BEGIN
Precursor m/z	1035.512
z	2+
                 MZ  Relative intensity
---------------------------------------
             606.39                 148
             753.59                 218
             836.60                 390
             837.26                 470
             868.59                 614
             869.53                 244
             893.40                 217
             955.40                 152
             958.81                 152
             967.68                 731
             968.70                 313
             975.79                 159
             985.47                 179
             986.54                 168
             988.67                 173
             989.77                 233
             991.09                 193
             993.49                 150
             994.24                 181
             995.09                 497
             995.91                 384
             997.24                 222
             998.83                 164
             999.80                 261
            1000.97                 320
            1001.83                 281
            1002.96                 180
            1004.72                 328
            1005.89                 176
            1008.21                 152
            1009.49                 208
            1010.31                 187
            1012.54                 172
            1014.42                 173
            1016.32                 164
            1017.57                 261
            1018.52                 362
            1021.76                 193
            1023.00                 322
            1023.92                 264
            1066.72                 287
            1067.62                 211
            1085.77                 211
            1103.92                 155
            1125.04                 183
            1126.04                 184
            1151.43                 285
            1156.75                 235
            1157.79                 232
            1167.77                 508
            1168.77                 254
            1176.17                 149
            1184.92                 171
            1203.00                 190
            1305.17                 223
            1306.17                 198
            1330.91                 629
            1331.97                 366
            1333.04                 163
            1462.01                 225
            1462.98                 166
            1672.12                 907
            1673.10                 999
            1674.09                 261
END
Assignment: LTALPLMYTVVDFDNSDR
Confidence in the match: very high
Other contenders: none
Calculated mass: 2069.0139 Da
Matched intensity: 47%
Backbone bonds with an ion: 9 of 17
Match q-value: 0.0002
Neutral mass: 2069.009 Da
Residues the ladder does not order: L1-A3, P5-M7, D14-R18
Assignments: 606.39 [y(5)], 753.59 [y(6) +F], 868.59 [y(7) +D], 967.68 [y(8) +V], 1066.72 [y(9) +V], 1167.77 [y(10) +T], 1330.91 [y(11) +Y], 1672.12 [y(14) +PLM], 836.60 [y(14)++], 893.40 [y(15)++ +L], 1004.72 [b(9)], 1103.92 [b(10) +V], 1203.00 [b(11) +V], 1085.77 [b(10)-H2O], 1184.92 [b(11)-H2O], 869.53 [y(7) M+1], 968.70 [y(8) M+1], 1005.89 [b(9) M+1], 1067.62 [y(9) M+1], 1168.77 [y(10) M+1], 1331.97 [y(11) M+1], 1673.10 [y(14) M+1]

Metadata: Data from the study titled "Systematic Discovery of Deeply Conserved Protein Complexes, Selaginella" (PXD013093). The sample originates from Selaginella moellendorffii. Experimental condition: run type: fraction series; material: green tissue; extract: native protein extract, size exclusion chromatography; fraction: SEC fraction 23. enzyme=trypsin. The spectra were recorded on Orbitrap Fusion Lumos. MS2 resolution: low (0.5 m/z tolerance).